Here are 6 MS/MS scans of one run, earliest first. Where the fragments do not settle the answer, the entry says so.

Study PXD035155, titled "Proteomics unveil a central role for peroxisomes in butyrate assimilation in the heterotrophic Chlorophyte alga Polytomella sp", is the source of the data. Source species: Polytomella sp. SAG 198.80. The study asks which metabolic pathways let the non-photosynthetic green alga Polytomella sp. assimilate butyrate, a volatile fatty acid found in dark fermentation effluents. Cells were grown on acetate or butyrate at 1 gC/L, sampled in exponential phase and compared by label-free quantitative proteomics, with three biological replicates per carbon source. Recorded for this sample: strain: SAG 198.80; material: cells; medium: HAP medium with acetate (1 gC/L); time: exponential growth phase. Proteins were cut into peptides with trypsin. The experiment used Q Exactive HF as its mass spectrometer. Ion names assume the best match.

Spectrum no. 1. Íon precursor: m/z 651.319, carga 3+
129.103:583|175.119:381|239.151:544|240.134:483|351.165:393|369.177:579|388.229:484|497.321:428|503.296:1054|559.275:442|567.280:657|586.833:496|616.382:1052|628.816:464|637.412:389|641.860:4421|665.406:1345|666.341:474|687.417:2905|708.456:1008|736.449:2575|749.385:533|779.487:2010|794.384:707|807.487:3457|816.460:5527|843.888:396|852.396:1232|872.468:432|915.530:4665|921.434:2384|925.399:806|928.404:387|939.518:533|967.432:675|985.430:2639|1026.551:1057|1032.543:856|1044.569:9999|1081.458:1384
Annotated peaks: 567.280 [y(5)]; 666.341 [y(6) +V]; 928.404 [y(8) +DM[Oxidation]]; 985.430 [y(9) +G]; 497.321 [b(4)]; 665.406 [b(6) +PA]; 736.449 [b(7) +A]; 807.487 [b(8) +A]; 129.103 [y(1)-H2O]; 749.385 [y(7)-CH4SO]; 921.434 [y(9)-CH4SO]; 967.432 [y(9)-H2O]; 1081.458 [y(10)-CH4SO]; 637.412 [a(6)]; 779.487 [a(8)]; 240.134 [int. PAA]
Likeliest peptide: LNRLPAAAC[Carbamidomethyl]GDM[Oxidation]VM[Dioxidation]ASVK, 0.35

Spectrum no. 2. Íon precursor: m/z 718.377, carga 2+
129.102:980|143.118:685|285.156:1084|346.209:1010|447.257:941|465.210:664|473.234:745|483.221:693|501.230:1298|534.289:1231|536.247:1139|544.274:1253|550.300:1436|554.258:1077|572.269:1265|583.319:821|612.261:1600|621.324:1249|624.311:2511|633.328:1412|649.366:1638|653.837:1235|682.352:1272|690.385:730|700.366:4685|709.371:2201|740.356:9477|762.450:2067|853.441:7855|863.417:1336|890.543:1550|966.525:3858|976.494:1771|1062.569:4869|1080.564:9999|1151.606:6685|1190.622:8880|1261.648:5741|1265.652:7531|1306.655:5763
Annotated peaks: 550.300 [y(4)]; 649.366 [y(5) +V]; 762.450 [y(6) +L]; 890.543 [y(7) +K]; 1306.655 [y(11)]; 653.837 [y(11)++]; 966.525 [b(9)-H2O]; 709.371 [prec-NH3++]
Likeliest peptide: KDEGDKLVVFER via the M+1 peak, 0.90
Chemical formula: C63H103N17O21

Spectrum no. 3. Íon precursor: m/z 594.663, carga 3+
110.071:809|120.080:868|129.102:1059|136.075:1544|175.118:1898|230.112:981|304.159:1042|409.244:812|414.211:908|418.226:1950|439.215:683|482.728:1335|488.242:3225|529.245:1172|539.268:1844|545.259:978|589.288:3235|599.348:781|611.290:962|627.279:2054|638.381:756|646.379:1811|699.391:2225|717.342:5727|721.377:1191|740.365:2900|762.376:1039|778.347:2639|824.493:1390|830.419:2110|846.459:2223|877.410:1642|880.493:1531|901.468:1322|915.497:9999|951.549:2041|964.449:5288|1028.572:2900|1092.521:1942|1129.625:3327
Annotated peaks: 175.118 [y(1) +R]; 304.159 [y(2) +E]; 488.242 [y(4) +PS]; 589.288 [y(5) +T]; 717.342 [y(6) +Q]; 901.468 [y(8) +AL]; 638.381 [b(6)]; 951.549 [b(9) +LEA]
Likeliest peptide: VKIAPELEALQTPSER via the M+1 peak, 0.99
Chemical formula: C78H133N21O26

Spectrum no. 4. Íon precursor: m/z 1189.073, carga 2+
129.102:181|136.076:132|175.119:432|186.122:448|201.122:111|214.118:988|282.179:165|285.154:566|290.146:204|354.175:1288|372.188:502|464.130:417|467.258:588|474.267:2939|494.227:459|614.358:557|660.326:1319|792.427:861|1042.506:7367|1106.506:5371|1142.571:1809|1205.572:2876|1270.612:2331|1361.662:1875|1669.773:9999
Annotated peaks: 175.119 [y(1) +R]; 290.146 [y(2) +D]; 474.267 [y(4) +AI]; 660.326 [y(6) +AD]; 1106.506 [y(10)]; 1205.572 [y(11) +V]; 214.118 [b(2) +NV]; 285.154 [b(3) +A]; 372.188 [b(4) +S]; 1042.506 [b(11)]; 1270.612 [b(13) +EV]; 354.175 [b(4)-H2O]; 467.258 [b(5)-H2O]; 186.122 [a(2)]; 201.122 [int. SI]
Likeliest peptide: NVASISAGNDLEVGEM[Oxidation]IADAIDR via the M+1 peak, 0.85
Chemical formula: C97H162N28O39S

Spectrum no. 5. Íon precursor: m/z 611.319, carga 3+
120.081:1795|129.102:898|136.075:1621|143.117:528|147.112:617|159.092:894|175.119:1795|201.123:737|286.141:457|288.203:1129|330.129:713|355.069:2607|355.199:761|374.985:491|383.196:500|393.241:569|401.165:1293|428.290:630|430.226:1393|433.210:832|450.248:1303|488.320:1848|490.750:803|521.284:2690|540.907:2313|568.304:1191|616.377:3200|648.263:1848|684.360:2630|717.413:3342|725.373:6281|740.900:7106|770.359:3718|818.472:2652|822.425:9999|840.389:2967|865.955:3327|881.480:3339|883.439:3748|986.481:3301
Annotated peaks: 175.119 [y(1) +R]; 488.320 [y(4) +TLV]; 616.377 [y(6) +GA]; 818.472 [y(8) +TT]; 684.360 [y(13)++]; 740.900 [y(14)++ +L]; 822.425 [y(15)++ +Y]; 865.955 [y(16)++ +S]; 201.123 [int. VT]; 136.075 [Y immonium]
Likeliest peptide: TSYLEDIAVTTGATLVR, carrying a sodium ion in place of a proton (+21.982 Da) at an undetermined site, 0.90

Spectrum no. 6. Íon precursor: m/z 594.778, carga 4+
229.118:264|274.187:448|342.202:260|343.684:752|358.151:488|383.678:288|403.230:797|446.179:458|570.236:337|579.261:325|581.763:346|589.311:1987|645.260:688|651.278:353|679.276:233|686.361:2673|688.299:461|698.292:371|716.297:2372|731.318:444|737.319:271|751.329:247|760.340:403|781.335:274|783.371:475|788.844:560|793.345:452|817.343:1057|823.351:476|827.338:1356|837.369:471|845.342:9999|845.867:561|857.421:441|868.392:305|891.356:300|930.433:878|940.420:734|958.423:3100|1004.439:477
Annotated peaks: 274.187 [y(2) +VR]; 403.230 [y(3) +E]; 589.311 [y(4) +W]; 686.361 [y(5) +P]; 343.684 [y(5)++]; 857.421 [y(7) +GN]; 679.276 [b(6)]; 891.356 [b(8) +PD]; 1004.439 [b(9) +I]; 783.371 [y(6)-NH3]
Likeliest peptide: GQQVEVPDIWLTDGNPWEVR + a potassium ion in place of a proton (+37.956 Da) (site open), 0.40